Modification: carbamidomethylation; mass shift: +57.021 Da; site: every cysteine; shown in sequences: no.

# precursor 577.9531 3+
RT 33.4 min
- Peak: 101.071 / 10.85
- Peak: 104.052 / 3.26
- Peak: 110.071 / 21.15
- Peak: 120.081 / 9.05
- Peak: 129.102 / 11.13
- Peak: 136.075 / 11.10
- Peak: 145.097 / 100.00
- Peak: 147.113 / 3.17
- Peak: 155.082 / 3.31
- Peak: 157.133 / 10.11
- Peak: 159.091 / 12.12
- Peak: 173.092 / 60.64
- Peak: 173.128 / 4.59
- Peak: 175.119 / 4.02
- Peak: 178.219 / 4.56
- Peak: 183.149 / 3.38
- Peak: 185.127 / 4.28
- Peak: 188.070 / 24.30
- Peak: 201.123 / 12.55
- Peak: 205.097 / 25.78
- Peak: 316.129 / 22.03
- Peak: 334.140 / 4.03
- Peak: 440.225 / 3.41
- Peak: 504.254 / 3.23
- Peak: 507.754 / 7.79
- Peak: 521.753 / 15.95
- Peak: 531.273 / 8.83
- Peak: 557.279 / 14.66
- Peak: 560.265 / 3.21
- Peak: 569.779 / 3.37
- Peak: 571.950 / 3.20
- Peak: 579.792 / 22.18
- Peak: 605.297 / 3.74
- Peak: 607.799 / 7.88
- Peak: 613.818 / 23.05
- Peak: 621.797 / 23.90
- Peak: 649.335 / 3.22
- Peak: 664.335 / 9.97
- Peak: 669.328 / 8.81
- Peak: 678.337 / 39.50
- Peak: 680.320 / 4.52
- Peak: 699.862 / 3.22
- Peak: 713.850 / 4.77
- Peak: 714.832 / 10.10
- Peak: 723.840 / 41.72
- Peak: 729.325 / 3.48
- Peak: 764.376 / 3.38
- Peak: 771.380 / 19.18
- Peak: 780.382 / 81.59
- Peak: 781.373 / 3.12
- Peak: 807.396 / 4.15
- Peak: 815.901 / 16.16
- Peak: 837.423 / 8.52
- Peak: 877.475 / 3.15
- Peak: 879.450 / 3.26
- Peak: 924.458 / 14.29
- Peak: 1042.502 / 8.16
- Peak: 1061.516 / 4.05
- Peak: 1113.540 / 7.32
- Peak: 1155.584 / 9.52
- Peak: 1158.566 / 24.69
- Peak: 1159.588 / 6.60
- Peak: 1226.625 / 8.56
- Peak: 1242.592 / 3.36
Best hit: TALSNSPHSRYLAEW [near certain, 99%]
Modifications: none
Chemical formula: C77H114N22O24
Bond coverage: 12 of 14
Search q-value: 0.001
Cleavage: one end was not made by the enzyme
Order not fixed by the main ion series: N5-S6, R10-Y11
Peak annotations: y1 (205.097) | y2 (334.140) | y6 (837.423) | y7 (924.458) | y8 (1061.516) | y9 (1158.566) | y9++ (579.792) | y11++ (680.320) | y12++ (723.840) | y13++ (780.382) | y14++ (815.901) | b2 (173.092) | b11++ (607.799) | b12++ (664.335) | b13++ (699.862) | b14++ (764.376) | y2-H2O (316.129) | y12-H2O++ (714.832) | y13-H2O++ (771.380) | y14-NH3++ (807.396) | b2-H2O (155.082) | a2 (145.097) | p-H2O+++ (571.950) | internal AL-CO (157.133) | internal LS-CO (173.128) | internal AL (185.127) | internal LS (201.123) | imm(H) (110.071) | imm(Y) (136.075) | imm(W) (159.091) | y9 M+1 (1159.588)

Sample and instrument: Sample details: run type: standard; material: synthetic tryptic peptide pool. Instrument and fragmentation method: Orbitrap Fusion ETD, HCD. No biological sample was used; the peptides were synthesised.